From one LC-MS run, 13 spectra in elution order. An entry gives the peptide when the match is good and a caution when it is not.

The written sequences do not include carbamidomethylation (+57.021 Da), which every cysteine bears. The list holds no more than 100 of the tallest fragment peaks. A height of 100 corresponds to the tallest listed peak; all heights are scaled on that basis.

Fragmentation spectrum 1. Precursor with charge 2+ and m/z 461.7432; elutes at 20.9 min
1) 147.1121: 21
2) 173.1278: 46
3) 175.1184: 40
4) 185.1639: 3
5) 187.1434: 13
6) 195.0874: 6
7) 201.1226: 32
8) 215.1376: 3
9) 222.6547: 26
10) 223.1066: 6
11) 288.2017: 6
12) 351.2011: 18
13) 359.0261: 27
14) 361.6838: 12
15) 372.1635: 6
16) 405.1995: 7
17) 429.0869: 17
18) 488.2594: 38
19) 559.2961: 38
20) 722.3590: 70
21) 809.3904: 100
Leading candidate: ISYAHGFK
Certainty: 0.98
Runners-up: nothing close
Bonds covered: 6 of 7 | Order not fixed by the main ion series: G6-F7
Marked peaks:
y1: 147.1121
y3: 351.2011
y4: 488.2594
y5: 559.2961
y6: 722.3590
y6^2+: 361.6838
y7: 809.3904
y7^2+: 405.1995
b2: 201.1226
a2: 173.1278
int. HG: 195.0874
int. YAH: 372.1635

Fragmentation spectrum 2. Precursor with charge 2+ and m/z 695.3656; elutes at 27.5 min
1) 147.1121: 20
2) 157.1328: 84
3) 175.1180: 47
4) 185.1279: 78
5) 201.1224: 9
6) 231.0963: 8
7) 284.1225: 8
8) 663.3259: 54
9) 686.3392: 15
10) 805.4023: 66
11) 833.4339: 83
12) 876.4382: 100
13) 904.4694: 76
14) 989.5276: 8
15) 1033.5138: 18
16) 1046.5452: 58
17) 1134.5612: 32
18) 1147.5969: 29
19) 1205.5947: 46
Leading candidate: none found

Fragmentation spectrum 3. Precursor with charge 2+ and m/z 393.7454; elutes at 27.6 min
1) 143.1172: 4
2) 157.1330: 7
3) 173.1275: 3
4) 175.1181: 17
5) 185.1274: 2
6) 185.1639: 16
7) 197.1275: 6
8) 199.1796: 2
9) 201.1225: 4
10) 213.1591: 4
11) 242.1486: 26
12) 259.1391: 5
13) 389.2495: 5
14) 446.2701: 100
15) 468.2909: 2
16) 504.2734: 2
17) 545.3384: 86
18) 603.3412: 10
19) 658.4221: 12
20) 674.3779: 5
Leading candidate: GALVGLTR
Certainty: 0.70
Runners-up: GAIVGLTR, 0.20
Marked peaks (best match):
y1: 175.1181
y3: 389.2495
y4: 446.2701
y5: 545.3384
y6: 658.4221
b3: 242.1486
y2-NH3: 259.1391
int. AL-CO: 157.1330
int. AL: 185.1274
int. LV-CO: 185.1639
int. LV: 213.1591

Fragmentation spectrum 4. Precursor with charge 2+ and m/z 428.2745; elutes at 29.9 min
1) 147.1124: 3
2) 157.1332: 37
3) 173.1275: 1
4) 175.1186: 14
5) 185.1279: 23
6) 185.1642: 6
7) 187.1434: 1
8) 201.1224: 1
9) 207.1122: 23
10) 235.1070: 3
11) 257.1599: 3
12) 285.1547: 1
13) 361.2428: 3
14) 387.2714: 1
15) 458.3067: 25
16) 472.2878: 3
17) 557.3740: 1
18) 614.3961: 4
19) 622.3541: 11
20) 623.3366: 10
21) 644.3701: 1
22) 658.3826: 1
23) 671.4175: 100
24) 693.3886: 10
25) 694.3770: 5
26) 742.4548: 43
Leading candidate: LAGGVAVIR
Certainty: 0.99
Runners-up: nothing close
Bonds covered: 7 of 8 | Order not fixed by the main ion series: V7-I8
Marked peaks:
y1: 175.1186
y3: 387.2714
y4: 458.3067
y5: 557.3740
y6: 614.3961
y7: 671.4175
y8: 742.4548
b2: 185.1279
a2: 157.1332
int. AGGV: 285.1547

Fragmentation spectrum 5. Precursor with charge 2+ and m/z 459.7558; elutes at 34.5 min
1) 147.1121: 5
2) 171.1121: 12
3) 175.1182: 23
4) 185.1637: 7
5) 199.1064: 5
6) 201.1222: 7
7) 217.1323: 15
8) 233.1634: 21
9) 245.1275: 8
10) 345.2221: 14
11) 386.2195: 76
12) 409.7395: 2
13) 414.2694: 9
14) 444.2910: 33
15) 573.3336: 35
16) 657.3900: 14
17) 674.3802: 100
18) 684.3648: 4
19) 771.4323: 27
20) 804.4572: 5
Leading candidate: FPTEVGIR
Certainty: 0.98
Runners-up: nothing close
Bonds covered: 6 of 7 | Order not fixed by the main ion series: G6-I7
Marked peaks:
y1: 175.1182
y3: 345.2221
y4: 444.2910
y5: 573.3336
y6: 674.3802
y7: 771.4323
y7^2+: 386.2195
b2: 245.1275
a2: 217.1323
int. GI: 171.1121
int. PT: 199.1064

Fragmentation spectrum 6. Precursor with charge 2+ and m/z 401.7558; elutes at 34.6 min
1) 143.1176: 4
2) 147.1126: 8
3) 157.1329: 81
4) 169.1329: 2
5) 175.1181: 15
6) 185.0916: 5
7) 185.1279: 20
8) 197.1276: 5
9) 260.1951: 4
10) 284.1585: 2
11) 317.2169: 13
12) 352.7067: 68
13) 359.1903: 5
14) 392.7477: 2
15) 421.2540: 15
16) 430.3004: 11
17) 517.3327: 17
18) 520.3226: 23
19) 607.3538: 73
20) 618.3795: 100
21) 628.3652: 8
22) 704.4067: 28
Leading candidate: ALTSLGLK
Certainty: 0.95
Runners-up: nothing close
Bonds covered: 6 of 7 | Order not fixed by the main ion series: A1-L2
Marked peaks:
y1: 147.1126
y2: 260.1951
y3: 317.2169
y4: 430.3004
y5: 517.3327
y6: 618.3795
b2: 185.1279
a2: 157.1329
precursor-H2O^2+: 392.7477
int. TSLG: 359.1903

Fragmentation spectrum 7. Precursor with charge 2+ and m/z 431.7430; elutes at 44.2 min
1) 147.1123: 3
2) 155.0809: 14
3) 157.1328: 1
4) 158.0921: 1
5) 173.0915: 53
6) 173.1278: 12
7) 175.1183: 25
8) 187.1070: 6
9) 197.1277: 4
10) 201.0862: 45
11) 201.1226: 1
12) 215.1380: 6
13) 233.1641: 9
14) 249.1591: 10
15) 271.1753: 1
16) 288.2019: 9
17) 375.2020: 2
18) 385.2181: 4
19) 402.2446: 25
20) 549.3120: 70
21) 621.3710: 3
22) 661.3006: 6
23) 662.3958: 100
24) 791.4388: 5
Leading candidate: AELFNLR
Certainty: 0.98
Runners-up: nothing close
Bonds covered: 6 of 6 | Order not fixed by the main ion series: none
Marked peaks:
y1: 175.1183
y2: 288.2019
y3: 402.2446
y4: 549.3120
y5: 662.3958
y6: 791.4388
b2: 201.0862
y1-NH3: 158.0921
y2-NH3: 271.1753
y3-NH3: 385.2181
a2: 173.0915
int. LFN: 375.2020

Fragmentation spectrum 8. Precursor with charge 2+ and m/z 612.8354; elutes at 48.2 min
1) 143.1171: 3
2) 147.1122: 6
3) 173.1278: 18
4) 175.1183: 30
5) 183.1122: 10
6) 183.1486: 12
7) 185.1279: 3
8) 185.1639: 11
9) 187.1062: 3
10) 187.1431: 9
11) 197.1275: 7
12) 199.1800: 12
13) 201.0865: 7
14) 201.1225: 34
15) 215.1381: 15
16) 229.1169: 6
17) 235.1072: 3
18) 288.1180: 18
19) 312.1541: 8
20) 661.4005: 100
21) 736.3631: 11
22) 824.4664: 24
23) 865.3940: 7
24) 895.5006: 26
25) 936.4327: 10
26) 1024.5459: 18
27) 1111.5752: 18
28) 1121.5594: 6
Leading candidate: LSEAYPILYR
Certainty: 0.98
Runners-up: nothing close
Bonds covered: 6 of 9 | Order not fixed by the main ion series: P6-Y9
Marked peaks:
y1: 175.1183
y5: 661.4005
y6: 824.4664
y7: 895.5006
y8: 1024.5459
y9: 1111.5752
b2: 201.1225
b2-H2O: 183.1122
b3-H2O: 312.1541
a2: 173.1278
int. EA: 201.0865
int. AY: 235.1072
int. SEA: 288.1180

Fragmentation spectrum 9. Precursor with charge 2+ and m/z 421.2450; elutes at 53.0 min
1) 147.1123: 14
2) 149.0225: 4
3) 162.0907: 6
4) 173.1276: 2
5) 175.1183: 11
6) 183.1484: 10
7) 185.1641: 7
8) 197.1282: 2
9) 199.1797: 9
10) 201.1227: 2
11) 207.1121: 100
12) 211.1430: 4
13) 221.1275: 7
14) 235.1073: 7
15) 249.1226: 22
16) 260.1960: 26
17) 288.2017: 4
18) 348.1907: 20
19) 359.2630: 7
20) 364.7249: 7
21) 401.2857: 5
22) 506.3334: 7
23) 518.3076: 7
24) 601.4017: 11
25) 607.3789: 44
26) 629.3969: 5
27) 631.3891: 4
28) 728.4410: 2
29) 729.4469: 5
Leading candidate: SFTFVLK
Certainty: 0.85
Runners-up: other, 0.15
Bonds covered: 5 of 6 | Order not fixed by the main ion series: S1-F2
Marked peaks:
y1: 147.1123
y2: 260.1960
y3: 359.2630
y4: 506.3334
y5: 607.3789
b2: 235.1073
a2: 207.1121
int. FT-CO: 221.1275
int. FT: 249.1226
int. TFV: 348.1907

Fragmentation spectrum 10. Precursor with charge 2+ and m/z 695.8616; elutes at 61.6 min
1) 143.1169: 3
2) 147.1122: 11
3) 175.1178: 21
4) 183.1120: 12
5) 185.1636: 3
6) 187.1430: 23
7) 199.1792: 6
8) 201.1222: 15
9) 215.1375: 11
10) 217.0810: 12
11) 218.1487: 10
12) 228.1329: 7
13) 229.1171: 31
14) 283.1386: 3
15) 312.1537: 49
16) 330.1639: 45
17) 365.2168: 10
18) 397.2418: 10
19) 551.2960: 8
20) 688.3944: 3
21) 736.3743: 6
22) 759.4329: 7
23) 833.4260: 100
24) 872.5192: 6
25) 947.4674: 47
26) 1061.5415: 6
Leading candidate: none found

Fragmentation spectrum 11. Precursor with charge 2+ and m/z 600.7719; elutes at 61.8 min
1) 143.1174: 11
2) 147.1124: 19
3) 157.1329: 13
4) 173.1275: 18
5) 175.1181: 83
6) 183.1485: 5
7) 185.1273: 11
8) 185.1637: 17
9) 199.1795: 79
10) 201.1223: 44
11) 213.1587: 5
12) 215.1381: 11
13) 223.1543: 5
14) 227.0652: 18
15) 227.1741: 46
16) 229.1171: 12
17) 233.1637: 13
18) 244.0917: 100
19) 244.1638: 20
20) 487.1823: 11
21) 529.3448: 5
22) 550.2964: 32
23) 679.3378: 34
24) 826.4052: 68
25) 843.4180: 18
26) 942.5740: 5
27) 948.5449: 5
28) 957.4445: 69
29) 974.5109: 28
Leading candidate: DQMFEFLDR
Certainty: 0.95
Runners-up: nothing close
Bonds covered: 5 of 8 | Order not fixed by the main ion series: D1-Q2, F6-D8
Marked peaks:
y1: 175.1181
y4: 550.2964
y5: 679.3378
y6: 826.4052
y7: 957.4445
b2: 244.0917
b2-NH3: 227.0652
int. LD-CO: 201.1223
int. LD: 229.1171

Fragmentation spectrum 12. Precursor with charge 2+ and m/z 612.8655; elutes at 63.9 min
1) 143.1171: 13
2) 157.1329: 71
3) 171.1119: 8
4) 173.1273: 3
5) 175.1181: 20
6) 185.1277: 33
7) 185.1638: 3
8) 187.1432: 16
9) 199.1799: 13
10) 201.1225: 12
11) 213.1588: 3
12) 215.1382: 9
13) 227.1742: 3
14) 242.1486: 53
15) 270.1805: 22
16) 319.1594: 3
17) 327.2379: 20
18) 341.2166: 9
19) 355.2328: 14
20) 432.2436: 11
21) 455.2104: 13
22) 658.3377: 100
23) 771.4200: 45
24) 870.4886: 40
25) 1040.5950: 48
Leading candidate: none found

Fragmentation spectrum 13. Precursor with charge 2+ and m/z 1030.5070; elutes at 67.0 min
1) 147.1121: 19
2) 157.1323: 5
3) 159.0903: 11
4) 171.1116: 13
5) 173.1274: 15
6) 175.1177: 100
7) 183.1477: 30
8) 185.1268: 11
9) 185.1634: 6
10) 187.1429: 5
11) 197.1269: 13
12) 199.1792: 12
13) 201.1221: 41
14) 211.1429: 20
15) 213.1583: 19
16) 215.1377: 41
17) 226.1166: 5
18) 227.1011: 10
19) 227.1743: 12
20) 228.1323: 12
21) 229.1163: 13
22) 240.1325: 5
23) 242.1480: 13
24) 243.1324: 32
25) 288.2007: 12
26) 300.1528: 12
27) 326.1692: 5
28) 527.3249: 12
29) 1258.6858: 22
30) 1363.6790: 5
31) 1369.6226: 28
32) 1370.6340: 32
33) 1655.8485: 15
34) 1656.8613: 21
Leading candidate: not identified

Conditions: Ancient dental calculus from individuals of the western Eurasian steppe, from the Eneolithic to the Late Bronze Age, was analysed by shotgun palaeoproteomics. The aim was to detect dietary milk proteins and their animal source, and to test whether dairying began at the start of the Early Bronze Age. Each run is one individual's calculus extract. The digest was prepared with trypsin. Mass spectrometer: Q Exactive HF.